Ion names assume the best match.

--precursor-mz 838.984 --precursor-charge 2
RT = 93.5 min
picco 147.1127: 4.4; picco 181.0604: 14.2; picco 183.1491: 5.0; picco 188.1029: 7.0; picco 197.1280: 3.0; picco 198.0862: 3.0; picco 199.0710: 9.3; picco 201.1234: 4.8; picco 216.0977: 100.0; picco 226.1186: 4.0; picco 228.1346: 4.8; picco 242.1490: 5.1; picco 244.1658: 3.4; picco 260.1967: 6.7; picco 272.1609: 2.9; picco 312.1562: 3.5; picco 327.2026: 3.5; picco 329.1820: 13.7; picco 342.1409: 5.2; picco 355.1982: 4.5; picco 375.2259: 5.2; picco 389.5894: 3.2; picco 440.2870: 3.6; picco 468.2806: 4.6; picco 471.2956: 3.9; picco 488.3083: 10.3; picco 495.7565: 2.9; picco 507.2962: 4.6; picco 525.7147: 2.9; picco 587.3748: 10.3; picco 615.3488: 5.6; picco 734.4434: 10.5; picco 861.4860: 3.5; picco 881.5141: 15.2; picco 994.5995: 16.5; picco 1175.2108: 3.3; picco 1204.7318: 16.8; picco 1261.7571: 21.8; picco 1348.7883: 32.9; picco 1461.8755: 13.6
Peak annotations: y1 (147.11) | a2 (188.10) | b2-H2O (198.09) | b2-NH3 (199.07) | internal IS (201.12) | b2 (216.10) | internal QI (242.15) | y2 (260.20) | b3-NH3 (312.16) | b3 (329.18) | internal ISGP (355.20) | y3 (375.23) | internal PILF (471.30) | y4 (488.31) | internal LFFV (507.30) | y5 (587.37) | y6 (734.44) | y7 (881.51) | y8 (994.60) | y10 (1204.73) | y11 (1261.76) | y12 (1348.79) | y13 (1461.88)
Candidate sequences:
#1 SQISGPILFFVLDLK [very strong]
Modified residues: none | Calculated monoisotopic mass: 1675.9549 Da | Bonds covered: 12 of 14 | Organism: Drosophila melanogaster

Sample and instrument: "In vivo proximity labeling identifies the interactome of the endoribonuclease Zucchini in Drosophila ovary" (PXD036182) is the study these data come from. Origin (species): Drosophila melanogaster. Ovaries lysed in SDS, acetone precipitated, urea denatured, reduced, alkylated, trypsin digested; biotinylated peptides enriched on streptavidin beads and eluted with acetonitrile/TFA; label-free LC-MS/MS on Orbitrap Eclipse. Sample details: material: ovary; extract: streptavidin-enriched biotinylated peptides. Protease: trypsin. For these measurements the instrument was Orbitrap Eclipse and fragmentation was done by HCD.